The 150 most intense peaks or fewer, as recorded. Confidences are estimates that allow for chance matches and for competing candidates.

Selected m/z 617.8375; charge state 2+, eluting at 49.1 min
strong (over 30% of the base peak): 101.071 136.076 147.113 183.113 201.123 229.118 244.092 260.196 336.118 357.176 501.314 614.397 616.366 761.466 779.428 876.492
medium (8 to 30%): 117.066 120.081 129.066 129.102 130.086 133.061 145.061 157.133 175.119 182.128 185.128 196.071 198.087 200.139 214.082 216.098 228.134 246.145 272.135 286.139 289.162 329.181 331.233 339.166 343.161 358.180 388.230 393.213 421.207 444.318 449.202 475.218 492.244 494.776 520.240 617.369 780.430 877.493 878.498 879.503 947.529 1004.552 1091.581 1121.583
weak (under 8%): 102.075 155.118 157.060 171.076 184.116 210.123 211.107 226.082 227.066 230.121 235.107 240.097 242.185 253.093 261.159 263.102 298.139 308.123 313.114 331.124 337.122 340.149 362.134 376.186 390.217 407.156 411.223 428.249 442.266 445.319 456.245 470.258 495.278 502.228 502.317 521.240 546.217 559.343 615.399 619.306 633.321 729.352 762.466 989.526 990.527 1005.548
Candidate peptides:
#1 LDQVYGDLALK: 0.99
Modifications: none; Chemical formula: C56H91N13O18; Theoretical neutral mass: 1233.6605 Da; Matched intensity: 49%; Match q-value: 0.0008; Protein's organism: Synechococcus elongatus; Cleavage: one end was not made by the enzyme
Peak identities:
101.071	immonium Q
102.075	immonium Q iso1
129.102	y1-H2O
130.086	y1-NH3
136.076	immonium Y
147.113	y1
201.123	a2
211.107	b2-H2O
229.118	b2
230.121	b2 iso1
242.185	y2-H2O
260.196	y2
286.139	internal-GDL
329.181	a3
331.233	y3
336.118	internal-YGD
337.122	internal-YGD iso1
339.166	b3-H2O
340.149	b3-NH3
343.161	internal-DQV
357.176	b3
358.180	b3 iso1
390.217	y7 2+
428.249	a4
444.318	y4
445.319	y4 iso1
449.202	internal-YGDL
456.245	b4
494.776	y9-H2O 2+
495.278	y9-H2O 2+ iso1
559.343	y5
779.428	y7
780.430	y7 iso1
878.498	y8
879.503	y8 iso1
989.526	y9-NH3
990.527	y9-NH3 iso1
1121.583	y10

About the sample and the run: The sample material stems from Synechococcus elongatus PCC 7942 = FACHB-805. The study examines how thylakoid membranes and photosynthetic complexes are formed in the cyanobacterium Synechococcus elongatus PCC 7942. Thylakoid biogenesis was modulated by light: cultures were grown 14 days under growth light or high light, then the high-light culture was moved to low light for 5 days. Thylakoid membrane proteomes were compared across these stages by label-free quantification. Experimental condition: strain: PCC 7942; material: isolated thylakoid membranes; genotype: wild type; medium: BG11; treatment: growth light (40 µmol photons m-2 s-1); time: 14 days. The protein sample was treated with trypsin for digestion. These spectra were measured on Q Exactive.